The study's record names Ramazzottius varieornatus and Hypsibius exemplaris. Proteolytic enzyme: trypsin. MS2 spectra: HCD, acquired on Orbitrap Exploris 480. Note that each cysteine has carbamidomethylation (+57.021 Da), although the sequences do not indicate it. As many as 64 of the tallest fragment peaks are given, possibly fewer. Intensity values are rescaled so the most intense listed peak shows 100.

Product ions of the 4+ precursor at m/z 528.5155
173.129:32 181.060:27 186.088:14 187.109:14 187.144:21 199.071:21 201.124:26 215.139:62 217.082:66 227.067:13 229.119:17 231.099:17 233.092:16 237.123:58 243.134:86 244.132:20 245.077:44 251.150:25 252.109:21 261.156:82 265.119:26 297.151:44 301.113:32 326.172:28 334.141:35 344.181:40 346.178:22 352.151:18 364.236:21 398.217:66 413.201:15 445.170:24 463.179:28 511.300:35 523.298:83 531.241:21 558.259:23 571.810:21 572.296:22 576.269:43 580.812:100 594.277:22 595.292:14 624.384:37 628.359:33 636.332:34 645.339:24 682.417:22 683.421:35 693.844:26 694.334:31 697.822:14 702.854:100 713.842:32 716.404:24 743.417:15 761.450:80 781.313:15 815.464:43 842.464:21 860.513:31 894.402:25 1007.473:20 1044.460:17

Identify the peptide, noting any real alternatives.
IETYSIDEDGQVHLLHNK
Posterior probability: 0.99

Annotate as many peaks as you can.
173.129 = int(SI-CO); 186.088 = int(GQ); 201.124 = int(SI); 215.139 = a2; 217.082 = int(DE-CO); 227.067 = int(DE-H2O); 229.119 = int(ID); 231.099 = int(ET); 237.123 = int(TY-CO); 243.134 = b2; 244.132 = y2-NH3; 245.077 = int(DE); 251.150 = int(HL); 252.109 = int(HN); 261.156 = y2; 265.119 = int(TY); 301.113 = int(DGQ); 326.172 = b3-H2O; 334.141 = int(TYS-H2O); 344.181 = b3; 352.151 = int(TYS); 364.236 = int(HLL); 398.217 = y3; 511.300 = y4; 523.298 = y9++; 571.810 = y10-H2O++; 572.296 = y10-NH3++; 576.269 = b5-H2O; 580.812 = y10++; 594.277 = b5; 624.384 = y5; 636.332 = y11-H2O++; 645.339 = y11++; 693.844 = y12-H2O++; 694.334 = y12-NH3++; 702.854 = y12++; 761.450 = y6; 860.513 = y7

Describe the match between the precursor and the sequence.
The deviation from the calculated m/z of 528.5156 is -0.1 ppm.